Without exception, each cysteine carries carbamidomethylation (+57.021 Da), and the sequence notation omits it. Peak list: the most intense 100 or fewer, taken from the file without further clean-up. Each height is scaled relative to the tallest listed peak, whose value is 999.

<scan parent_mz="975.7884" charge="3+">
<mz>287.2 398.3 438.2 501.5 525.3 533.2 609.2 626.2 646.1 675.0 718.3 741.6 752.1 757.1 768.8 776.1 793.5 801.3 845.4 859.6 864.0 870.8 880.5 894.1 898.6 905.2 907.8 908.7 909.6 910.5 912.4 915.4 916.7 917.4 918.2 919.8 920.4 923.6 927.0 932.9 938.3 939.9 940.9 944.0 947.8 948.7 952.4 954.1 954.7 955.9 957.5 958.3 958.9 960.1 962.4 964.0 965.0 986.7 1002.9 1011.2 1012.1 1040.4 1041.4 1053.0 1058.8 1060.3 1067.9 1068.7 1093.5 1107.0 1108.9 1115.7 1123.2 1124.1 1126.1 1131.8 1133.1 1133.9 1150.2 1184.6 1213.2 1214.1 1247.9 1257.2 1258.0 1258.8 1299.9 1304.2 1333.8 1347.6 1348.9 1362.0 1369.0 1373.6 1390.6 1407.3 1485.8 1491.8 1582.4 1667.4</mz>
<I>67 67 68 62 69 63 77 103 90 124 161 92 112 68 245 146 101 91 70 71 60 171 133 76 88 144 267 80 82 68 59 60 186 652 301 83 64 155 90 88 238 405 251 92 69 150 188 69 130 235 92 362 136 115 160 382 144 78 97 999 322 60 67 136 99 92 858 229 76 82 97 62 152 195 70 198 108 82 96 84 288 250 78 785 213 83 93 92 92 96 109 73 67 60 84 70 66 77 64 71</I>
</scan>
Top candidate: IDGQSYQLSTPTVTSPSNHNGDTSQYK
Confidence: 99%
Mods: none
Elemental formula: C123H189N35O48
Precursor error: +0.3 ppm
Measured neutral mass: 2924.343 Da
Stretches of unproven order: D2-S5, S9-T10, P11-T14, P16-H19, N20-D22, Q25-K27
Fragment ions: 1011.2 is y19++; 1067.9 is y20++; 1213.2 is y22++; 938.3 is y26+++; 1131.8 is y21++; 916.7 is y17++; 626.2 is y5+; 1347.6 is y12+; 1390.6 is b13+ or b26++; 609.2 is y5-NH3+; 1491.8 is b14+; 1093.5 is b10+; 859.6 is y16-H2O++; 525.3 is y4+; 438.2 is y3+; 501.5 is b5+; 1373.6 is b13-NH3+; 912.4 is y8+

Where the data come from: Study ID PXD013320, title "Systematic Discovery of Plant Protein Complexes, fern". The sample material stems from Ceratopteris richardii. Conditions of this sample: run type: fraction series; material: frond extract; extract: native extract, size exclusion chromatography. Cleaved with trypsin. For these measurements the instrument was Orbitrap Fusion. Fragment m/z values are accurate only to about 0.5.